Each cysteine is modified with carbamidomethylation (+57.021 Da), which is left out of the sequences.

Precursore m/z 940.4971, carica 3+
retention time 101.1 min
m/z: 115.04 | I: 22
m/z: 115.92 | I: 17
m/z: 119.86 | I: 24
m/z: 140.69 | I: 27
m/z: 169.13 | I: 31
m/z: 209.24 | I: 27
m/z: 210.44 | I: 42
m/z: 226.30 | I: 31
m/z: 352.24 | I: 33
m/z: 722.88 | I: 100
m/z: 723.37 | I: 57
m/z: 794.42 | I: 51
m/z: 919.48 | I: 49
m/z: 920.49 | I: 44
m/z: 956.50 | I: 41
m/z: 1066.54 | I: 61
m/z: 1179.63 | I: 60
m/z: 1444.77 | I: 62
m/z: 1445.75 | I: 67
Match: MLHEALVSGQIPVPLESVQALDVAM(+15.99)R
Assignment confidence: uncertain
Alternative assignments: none
Peak labels: 722.88 (y13++), 794.42 (b7+), 919.48 (y8+), 1066.54 (b10+), 1179.63 (b11+), 1444.77 (y13+)

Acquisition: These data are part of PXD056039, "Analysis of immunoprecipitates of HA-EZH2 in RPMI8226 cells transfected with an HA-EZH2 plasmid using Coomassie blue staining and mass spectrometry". The sample derives from Homo sapiens. Protease for the digest: trypsin. Precursors were fragmented using HCD; instrument: LTQ Orbitrap.